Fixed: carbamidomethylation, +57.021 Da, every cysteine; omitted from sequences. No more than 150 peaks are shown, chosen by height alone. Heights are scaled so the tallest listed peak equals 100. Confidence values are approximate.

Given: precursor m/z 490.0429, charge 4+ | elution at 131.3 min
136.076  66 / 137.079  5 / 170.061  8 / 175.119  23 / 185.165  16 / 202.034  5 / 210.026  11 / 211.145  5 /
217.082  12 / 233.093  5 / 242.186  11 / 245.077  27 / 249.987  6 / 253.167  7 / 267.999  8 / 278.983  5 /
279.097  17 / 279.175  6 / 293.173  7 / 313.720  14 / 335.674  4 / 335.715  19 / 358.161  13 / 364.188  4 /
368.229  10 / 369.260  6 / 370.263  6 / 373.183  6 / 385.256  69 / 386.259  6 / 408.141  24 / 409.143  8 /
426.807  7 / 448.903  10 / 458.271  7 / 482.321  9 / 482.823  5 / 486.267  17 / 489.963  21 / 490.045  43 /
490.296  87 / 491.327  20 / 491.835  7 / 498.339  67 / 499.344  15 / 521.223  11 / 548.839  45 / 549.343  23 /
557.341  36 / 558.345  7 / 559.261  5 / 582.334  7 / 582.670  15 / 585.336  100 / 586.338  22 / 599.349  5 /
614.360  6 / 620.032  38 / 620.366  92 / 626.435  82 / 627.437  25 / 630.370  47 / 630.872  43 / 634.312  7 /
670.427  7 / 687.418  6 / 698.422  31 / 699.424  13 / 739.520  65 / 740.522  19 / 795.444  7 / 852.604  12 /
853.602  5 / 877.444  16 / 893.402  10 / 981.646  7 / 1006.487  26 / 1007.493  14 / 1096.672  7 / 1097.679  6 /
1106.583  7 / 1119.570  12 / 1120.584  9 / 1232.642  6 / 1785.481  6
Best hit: VLRSEIYDELLKLPLR
Estimated confidence: secure
Molecular formula: C90H153N23O25; Theoretical neutral mass: 1956.1408 Da; Backbone bonds with an ion: 13 of 15; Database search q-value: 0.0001; Observed mass: 1956.142 Da; Stretches of unproven order: S4-E5, P14-L15
Identified fragments: 136.08 is immonium Y, 137.08 is immonium Y+i, 175.12 is y_1, 185.17 is a_2, 211.15 is int LP, 217.08 is int SE, 242.19 is int LK, 245.08 is int DE, 279.10 is int YD, 293.17 is b_5²⁺, 313.72 is y_5²⁺, 358.16 is int DEL, 368.23 is y_3-NH3, 369.26 is b_3, 370.26 is y_6²⁺, 373.18 is int RSE, 385.26 is y_3, 386.26 is y_3+i, 408.14 is int YDE, 409.14 is int YDE+i, 426.81 is y_7²⁺, 482.32 is y_8-H2O²⁺, 482.82 is y_8-H2O²⁺+i, 486.27 is int LRSE, 490.05 is prec⁴⁺, 490.30 is prec⁴⁺+i, 498.34 is y_4, 499.34 is y_4+i, 521.22 is int EIYD, 548.84 is y_9²⁺, 549.34 is y_9²⁺+i, 557.34 is a_5, 558.35 is a_5+i, 582.33 is y_14³⁺, 582.67 is y_14³⁺+i, 585.34 is b_5, 586.34 is b_5+i, 620.03 is y_15³⁺, 626.44 is y_5, 627.44 is y_5+i, 630.37 is y_10²⁺, 630.87 is y_10²⁺+i, 670.43 is a_6, 698.42 is b_6, 699.42 is b_6+i, 739.52 is y_6, 740.52 is y_6+i, 852.60 is y_7, 853.60 is y_7+i, 981.65 is y_8, 1096.67 is y_9, 1097.68 is y_9+i

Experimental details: The study's record names Leishmania tarentolae and Trypanosoma cruzi cruzi. Peptides were produced with trypsin as the protease. Tandem mass spectra were obtained on Q Exactive.